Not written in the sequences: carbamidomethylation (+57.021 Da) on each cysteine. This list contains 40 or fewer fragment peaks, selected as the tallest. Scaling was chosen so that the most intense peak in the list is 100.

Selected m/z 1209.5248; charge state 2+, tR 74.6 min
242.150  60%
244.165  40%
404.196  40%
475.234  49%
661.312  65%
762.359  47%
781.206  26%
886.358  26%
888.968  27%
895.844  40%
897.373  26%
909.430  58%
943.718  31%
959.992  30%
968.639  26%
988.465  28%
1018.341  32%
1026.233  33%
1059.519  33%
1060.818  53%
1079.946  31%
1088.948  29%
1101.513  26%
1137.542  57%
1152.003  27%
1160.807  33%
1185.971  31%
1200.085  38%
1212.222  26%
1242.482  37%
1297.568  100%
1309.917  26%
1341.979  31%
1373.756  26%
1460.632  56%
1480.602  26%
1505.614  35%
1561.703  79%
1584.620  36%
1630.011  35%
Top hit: LQQENDETYCDLFTWACPK, probability 99%
Formula: C105H152N26O36S2 | Mass error: +1.9 ppm | Protein match: Eukaryotic translation initiation factor 3 subunit L (TGME49_273460, A0A125YVE4) | Location: 417-435 | Taxon: Toxoplasma gondii | Precursor neutral mass: 2417.035 Da | Stretches of unproven order: L1-Q2, Q3-T8, D11-L12, P18-K19
Labelled peaks:
y2	244.165
y3	404.196
y4	475.234
y5	661.312
y6	762.359
y7	909.430
y9	1137.542
y10	1297.568
y11	1460.632
y17²⁺	1088.948
b2	242.150
y17-H2O²⁺	1079.946

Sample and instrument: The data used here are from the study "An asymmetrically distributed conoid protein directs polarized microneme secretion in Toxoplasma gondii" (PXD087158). Organism: Toxoplasma gondii ME49. Sample conditions: extract: streptavidin enrichment of biotinylated proteins, in-gel tryptic digest. Digestion protease: trypsin.